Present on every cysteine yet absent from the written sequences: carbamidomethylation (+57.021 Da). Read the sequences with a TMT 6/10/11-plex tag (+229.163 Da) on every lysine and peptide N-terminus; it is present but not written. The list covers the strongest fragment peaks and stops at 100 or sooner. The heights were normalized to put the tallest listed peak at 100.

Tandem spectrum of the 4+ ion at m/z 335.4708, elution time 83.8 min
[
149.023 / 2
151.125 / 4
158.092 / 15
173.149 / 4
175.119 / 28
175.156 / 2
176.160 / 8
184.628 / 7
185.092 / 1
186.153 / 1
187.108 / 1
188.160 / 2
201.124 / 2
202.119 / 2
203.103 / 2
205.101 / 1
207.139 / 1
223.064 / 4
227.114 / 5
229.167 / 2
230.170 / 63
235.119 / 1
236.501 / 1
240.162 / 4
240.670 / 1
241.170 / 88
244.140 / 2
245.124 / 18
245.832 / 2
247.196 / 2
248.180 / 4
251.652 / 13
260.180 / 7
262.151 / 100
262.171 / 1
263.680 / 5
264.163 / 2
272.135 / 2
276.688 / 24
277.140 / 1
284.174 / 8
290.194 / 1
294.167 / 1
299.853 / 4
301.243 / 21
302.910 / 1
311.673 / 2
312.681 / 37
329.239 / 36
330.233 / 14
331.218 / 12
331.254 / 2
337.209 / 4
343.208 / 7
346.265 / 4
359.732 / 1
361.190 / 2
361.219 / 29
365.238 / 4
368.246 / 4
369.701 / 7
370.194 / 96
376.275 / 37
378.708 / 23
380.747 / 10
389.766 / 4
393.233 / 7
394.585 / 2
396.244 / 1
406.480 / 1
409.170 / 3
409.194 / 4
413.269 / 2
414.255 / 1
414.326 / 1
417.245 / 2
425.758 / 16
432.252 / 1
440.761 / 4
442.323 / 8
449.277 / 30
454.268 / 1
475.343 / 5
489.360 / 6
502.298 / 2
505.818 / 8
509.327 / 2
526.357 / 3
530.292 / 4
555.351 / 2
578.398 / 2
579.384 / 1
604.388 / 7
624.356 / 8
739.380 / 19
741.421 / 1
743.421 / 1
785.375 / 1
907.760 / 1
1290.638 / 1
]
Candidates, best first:
#1 VIHRDIK - 0.50
#2 VLHRDLK - 0.30
#3 VIHRDLK - 0.15
Ion assignments (top candidate): {"whole tag": 230.170, "b4 3+": 245.832, "b5 3+": 284.174, "b3 2+": 290.194, "y5 3+": 299.853, "a1": 301.243, "b1": 329.239, "precursor-NH3 4+": 331.218, "b4-NH3 2+": 359.732, "b4 2+": 368.246, "y1": 376.275, "y4 2+": 380.747, "HRD internal": 409.194, "a2": 414.326, "b5-NH3 2+": 417.245, "b5 2+": 425.758, "y5-NH3 2+": 440.761, "b2": 442.323, "y5 2+": 449.277, "y2": 489.360, "y6 2+": 505.818, "b3": 579.384, "y3": 604.388}

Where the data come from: Organism(s): Homo sapiens. Recorded for this sample: material: lung tissue; clinical group: never-smoker lung adenocarcinoma without EGFR or ALK alteration; extract: tryptic peptides, high-pH reversed-phase fraction, global proteome; fraction: 12. Peptides were produced with trypsin as the protease. Instrument = Q Exactive; fragmentation = HCD.